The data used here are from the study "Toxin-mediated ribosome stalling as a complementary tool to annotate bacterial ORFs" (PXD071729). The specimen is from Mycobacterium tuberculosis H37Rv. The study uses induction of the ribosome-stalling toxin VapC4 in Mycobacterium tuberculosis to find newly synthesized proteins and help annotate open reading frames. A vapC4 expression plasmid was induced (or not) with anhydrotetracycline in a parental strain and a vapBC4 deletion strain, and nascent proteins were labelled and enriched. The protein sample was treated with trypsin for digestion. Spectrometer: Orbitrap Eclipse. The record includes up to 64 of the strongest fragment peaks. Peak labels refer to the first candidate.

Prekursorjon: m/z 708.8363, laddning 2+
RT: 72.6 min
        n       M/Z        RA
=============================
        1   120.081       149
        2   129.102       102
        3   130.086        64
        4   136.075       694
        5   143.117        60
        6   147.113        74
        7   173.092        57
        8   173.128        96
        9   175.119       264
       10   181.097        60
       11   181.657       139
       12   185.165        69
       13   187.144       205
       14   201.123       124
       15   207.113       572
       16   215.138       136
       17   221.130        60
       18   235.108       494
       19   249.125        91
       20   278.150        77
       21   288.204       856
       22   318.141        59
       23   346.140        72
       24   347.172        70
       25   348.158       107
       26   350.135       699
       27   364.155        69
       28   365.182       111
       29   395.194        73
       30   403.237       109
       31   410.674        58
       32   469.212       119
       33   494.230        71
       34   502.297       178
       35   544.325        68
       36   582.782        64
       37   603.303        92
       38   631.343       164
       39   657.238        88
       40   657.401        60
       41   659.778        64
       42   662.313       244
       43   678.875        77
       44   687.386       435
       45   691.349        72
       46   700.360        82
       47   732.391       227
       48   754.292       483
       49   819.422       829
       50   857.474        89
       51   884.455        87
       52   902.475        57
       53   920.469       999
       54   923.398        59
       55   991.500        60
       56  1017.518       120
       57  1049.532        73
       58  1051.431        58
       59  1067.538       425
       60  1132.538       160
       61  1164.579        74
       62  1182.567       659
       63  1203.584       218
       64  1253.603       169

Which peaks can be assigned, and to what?
175.12 y1 +R
288.20 y2 +I
502.30 y4 +VD
631.34 y5 +E
732.39 y6 +T
819.42 y7 +S
920.47 y8 +T
1067.54 y9 +F
1182.57 y10 +D
1253.60 y11 +A
235.11 b2 +YA
350.14 b3 +D
1049.53 y9-H2O
582.78 y10-H2O++
207.11 a2
221.13 int FT-CO
249.13 int FT
120.08 F immonium
136.08 Y immonium

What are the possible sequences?
YADFTSTEVDIR - 99%
Probably co-isolated: TLADC(+57.02)AELAAVGAR/2 at m/z 709.36, with b2 215.14, y6 544.33, y7 657.40, y10 1017.52, y11 1132.54, y12 1203.58